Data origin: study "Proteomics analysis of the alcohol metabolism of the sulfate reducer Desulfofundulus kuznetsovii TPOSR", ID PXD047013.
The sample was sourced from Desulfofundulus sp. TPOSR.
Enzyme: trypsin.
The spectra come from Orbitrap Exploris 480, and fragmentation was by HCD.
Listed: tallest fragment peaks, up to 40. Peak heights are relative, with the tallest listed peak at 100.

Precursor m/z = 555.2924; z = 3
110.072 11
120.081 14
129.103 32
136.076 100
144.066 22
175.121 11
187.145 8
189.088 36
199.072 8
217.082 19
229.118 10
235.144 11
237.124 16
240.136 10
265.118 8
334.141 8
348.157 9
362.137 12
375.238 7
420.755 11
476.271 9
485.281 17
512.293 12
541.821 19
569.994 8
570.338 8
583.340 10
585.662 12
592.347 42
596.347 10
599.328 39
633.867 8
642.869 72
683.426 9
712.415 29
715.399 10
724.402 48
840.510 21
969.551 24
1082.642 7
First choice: DTYTTIEKISHLSR
Assignment confidence: 90%
Other possibilities: nothing close
Modifications: none | Error: -1.4 ppm | Backbone bonds with an ion: 11 of 13 | Source protein: DRTGG domain-containing protein (SAMN02745219_01242, A0A1M6EMC6)
Fragment annotation:
110.072 11 Imm-H
120.081 14 ?
129.103 32 ?
136.076 100 Imm-Y
144.066 22 ?
175.121 11 y1
187.145 8 ?
189.088 36 a2
199.072 8 b2-H2O
217.082 19 b2
229.118 10 ?
235.144 11 ?
237.124 16 int(TY-CO)
240.136 10 ?
265.118 8 int(TY)
334.141 8 ?
348.157 9 ?
362.137 12 b3-H2O
375.238 7 y3
420.755 11 y7++
476.271 9 y8-H2O++
485.281 17 y8++
512.293 12 y4
541.821 19 y9++
569.994 8 ?
570.338 8 ?
583.340 10 y10-H2O++
585.662 12 ?
592.347 42 y10++
596.347 10 ?
599.328 39 y5
633.867 8 y11-H2O++
642.869 72 y11++
683.426 9 ?
712.415 29 y6
715.399 10 y12-H2O++
724.402 48 y12++
840.510 21 y7
969.551 24 y8
1082.642 7 y9